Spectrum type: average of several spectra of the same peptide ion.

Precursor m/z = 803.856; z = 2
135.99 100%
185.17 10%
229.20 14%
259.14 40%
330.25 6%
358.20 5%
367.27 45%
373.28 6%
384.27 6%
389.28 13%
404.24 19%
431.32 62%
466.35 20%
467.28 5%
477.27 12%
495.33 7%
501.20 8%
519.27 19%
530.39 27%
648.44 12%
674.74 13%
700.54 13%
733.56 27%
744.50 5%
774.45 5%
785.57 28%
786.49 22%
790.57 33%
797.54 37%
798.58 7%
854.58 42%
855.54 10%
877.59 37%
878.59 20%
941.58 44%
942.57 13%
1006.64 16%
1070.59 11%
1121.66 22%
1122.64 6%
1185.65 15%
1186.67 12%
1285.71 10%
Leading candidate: EEYDESGPGIVHM[+15.9949]K [99%]
Modified residues: oxidation on M13
Molecular formula: C68H103N17O26S
Calculated monoisotopic mass: 1605.6981 Da
Share of listed intensity explained: 55%
Bond coverage: 9 of 13
Order not fixed by the main ion series: G9-I10, H12-K14
Marked peaks: 135.99 [Y immonium] | 259.14 [b2] | 404.24 [b3-H2O] | 431.32 [y3] | 519.27 [b4-H2O] | 530.39 [y4] | 648.44 [b5-H2O or b12-H2O 2+] | 700.54 [y6] | 797.54 [y7] | 798.58 [y7 13C] | 854.58 [y8] | 855.54 [y8 13C] | 941.58 [y9] | 942.57 [y9 13C] | 1070.59 [y10] | 1185.65 [y11] | 1186.67 [y11 13C] | 1285.71 [a12]

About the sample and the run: Source species: Zea mays. The experiment used HCD for fragmentation. MS2 resolution: low (0.5 m/z tolerance).